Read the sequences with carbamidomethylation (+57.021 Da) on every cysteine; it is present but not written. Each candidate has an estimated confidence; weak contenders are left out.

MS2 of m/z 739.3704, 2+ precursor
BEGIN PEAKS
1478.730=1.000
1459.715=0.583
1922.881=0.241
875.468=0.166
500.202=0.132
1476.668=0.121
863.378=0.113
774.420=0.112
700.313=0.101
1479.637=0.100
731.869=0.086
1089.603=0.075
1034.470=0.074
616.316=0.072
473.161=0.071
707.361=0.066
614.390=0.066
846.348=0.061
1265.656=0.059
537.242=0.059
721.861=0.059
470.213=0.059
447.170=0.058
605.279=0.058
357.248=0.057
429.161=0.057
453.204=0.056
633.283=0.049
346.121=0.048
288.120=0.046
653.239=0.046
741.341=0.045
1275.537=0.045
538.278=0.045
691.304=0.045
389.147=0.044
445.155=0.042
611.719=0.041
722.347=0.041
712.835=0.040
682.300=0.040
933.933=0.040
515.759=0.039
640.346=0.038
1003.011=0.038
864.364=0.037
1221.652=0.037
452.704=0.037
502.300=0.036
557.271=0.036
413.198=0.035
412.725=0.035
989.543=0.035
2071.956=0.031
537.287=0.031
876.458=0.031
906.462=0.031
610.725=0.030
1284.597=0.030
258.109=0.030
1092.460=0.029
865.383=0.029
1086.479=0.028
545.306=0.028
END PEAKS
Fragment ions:
ion	m/z
y3	357.248
y5	614.390
y6	774.420
y7	875.468
y9	1089.603
y9^2+	545.306
b2	258.109
b3	389.147
b7	864.364
b7-H2O	846.348
ID: QEMTLTCEKPIK, probability 90%
Elemental formula: C62H108N16O21S2; Calculated monoisotopic mass: 1476.7316 Da; Share of listed intensity explained: 13%; Bonds covered: 6 of 11; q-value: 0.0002; Protein match: Multimerin-1 (MMRN1, Q13201); Protein positions: 468-479; Organism: Homo sapiens; Residues whose order the peaks leave open: Q1-E2, T4-L5, E8-K9, P10-K12

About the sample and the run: The sample analysed here came from Homo sapiens. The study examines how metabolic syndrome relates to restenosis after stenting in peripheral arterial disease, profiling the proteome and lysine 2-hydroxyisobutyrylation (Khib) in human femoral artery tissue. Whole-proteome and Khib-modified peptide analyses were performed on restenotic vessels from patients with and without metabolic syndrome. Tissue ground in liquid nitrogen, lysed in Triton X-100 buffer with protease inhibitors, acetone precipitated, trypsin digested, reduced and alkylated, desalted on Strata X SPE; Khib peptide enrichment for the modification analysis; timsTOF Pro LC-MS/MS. Proteins were subjected to digestion with trypsin. Recorded on timsTOF Pro. Peaks come from MaxQuant's processed lists, in which most multiply charged fragments are given as 1+.